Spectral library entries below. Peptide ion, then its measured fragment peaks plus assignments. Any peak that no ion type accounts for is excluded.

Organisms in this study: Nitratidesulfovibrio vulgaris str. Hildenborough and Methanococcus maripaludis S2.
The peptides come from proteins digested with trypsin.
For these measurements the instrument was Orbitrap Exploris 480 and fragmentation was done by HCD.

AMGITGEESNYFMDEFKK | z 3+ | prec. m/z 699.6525
102.055 10 imm E
104.053 9 imm M
120.081 18 imm F
129.103 30 y1-H2O
136.076 25 imm Y
147.113 16 y1
175.090 100 a2
203.085 49 b2
260.106 65 b3
275.208 10 y2
288.119 21 TGE internal
345.197 27 a4
373.192 11 b4
417.163 11 TGEE internal
422.277 18 y3
551.320 22 y4
666.347 31 y5
719.330 16 y11 2+
797.389 38 y6
812.358 32 y13 2+
853.875 10 y14-H2O 2+
854.367 15 y14-NH3 2+
862.881 90 y14 2+
919.430 10 y15 2+
938.935 10 y16-H2O 2+
944.460 59 y7
947.936 49 y16 2+
1107.520 33 y8
1221.570 24 y9
1308.607 38 y10
1437.645 25 y11
Estimated confidence: confident, 99%

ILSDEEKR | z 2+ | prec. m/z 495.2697
173.130 3 LS-CO internal
175.120 19 y1
199.181 40 a2
201.124 3 LS internal
227.177 12 b2
303.216 7 y2
382.182 11 y6 2+
438.726 16 y7 2+
486.262 4 p-H2O 2+
561.302 10 y4
676.331 9 y5
746.337 3 y6-NH3
763.360 100 y6
858.434 3 y7-H2O
876.444 26 y7
Estimated confidence: confident, 99%

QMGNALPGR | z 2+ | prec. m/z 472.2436
101.071 6 a1
104.053 5 imm M
172.072 6 GN internal
175.119 12 y1
232.112 12 a2
232.142 5 y2
242.096 9 b2-H2O
243.080 8 b2-NH3
243.109 7 GNA internal
312.167 14 y3-NH3
329.194 87 y3
414.145 13 b4-NH3
442.278 28 y4
463.238 100 p-H2O 2+
484.195 6 b5-H2O
485.182 39 b5-NH3
513.315 29 y5
597.284 6 b6-H2O
627.359 12 y6
667.356 10 y7-NH3
684.380 84 y7
815.420 16 y8
Estimated confidence: confident, 99%